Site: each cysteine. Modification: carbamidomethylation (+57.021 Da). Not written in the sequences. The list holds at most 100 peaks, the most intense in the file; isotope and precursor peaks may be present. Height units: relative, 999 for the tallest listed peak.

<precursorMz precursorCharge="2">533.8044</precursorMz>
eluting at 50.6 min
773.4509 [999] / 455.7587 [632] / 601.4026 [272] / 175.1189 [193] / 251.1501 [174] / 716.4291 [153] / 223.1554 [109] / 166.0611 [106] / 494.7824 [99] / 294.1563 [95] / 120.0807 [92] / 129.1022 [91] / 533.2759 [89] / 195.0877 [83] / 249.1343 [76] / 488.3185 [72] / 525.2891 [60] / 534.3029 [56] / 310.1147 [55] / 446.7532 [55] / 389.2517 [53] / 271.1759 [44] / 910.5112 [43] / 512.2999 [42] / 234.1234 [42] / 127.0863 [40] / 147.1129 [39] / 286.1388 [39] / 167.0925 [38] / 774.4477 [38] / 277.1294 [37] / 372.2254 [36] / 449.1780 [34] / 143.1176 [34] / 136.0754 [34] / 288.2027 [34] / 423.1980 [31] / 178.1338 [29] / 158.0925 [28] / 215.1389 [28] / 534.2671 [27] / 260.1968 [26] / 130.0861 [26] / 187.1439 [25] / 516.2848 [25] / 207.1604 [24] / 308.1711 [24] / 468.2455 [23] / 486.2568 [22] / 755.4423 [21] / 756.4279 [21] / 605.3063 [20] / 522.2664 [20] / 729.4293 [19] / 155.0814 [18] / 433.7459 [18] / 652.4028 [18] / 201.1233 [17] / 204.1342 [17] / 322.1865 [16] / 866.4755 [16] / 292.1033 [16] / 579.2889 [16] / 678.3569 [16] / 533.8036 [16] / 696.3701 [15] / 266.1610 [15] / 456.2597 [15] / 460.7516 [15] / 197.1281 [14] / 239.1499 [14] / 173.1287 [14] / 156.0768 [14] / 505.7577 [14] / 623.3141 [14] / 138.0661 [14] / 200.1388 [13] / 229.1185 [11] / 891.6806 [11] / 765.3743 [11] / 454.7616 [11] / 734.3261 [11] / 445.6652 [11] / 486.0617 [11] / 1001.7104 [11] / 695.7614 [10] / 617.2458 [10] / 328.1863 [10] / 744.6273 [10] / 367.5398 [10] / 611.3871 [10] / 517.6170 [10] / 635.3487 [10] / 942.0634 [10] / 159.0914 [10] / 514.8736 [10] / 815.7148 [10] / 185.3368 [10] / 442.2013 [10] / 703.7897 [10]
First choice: [Carbamyl]-LHGDLVTIR, probability 99%
Matched intensity: 64% | Cleavages seen: 8 of 8 | Measured neutral mass: 1065.594 Da
Explained peaks: 175.1189 -> y1 +R; 288.2027 -> y2 +I; 389.2517 -> y3 +T; 488.3185 -> y4 +V; 601.4026 -> y5 +L; 716.4291 -> y6 +D; 773.4509 -> y7 +G; 910.5112 -> y8 +H; 455.7587 -> y8(2+); 294.1563 -> b2 +[Carbamyl]-LH; 579.2889 -> b5 +GDL; 678.3569 -> b6 +V; 158.0925 -> y1-NH3; 271.1759 -> y2-NH3; 372.2254 -> y3-NH3; 755.4423 -> y7-H2O; 756.4279 -> y7-NH3; 129.1022 -> a1; 266.1610 -> a2; 525.2891 -> precursor-NH3(2+); 533.8036 -> precursor(2+); 167.0925 -> int. HG-CO; 173.1287 -> int. VT-CO; 187.1439 -> int. TI-CO; 195.0877 -> int. HG; 197.1281 -> int. TI-H2O; 201.1233 -> int. VT; 215.1389 -> int. TI; 229.1185 -> int. DL; 286.1388 -> int. GDL; 310.1147 -> int. HGD; 328.1863 -> int. DLV; 423.1980 -> int. HGDL; 456.2597 -> y8(2+) iso1; 774.4477 -> y7 iso1

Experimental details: Material from Homo sapiens was analysed. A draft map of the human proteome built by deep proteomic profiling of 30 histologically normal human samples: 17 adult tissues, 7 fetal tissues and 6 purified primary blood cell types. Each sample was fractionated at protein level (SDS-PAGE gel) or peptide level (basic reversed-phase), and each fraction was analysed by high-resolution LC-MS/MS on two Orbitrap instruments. The sample: clinical group: histologically normal; time: adult; material: heart; extract: basic reversed-phase peptide fractionation; method: basic reversed-phase fractionation, LTQ Orbitrap Elite; fraction: 11. Protease for the digest: trypsin. Peptide fragmentation: HCD.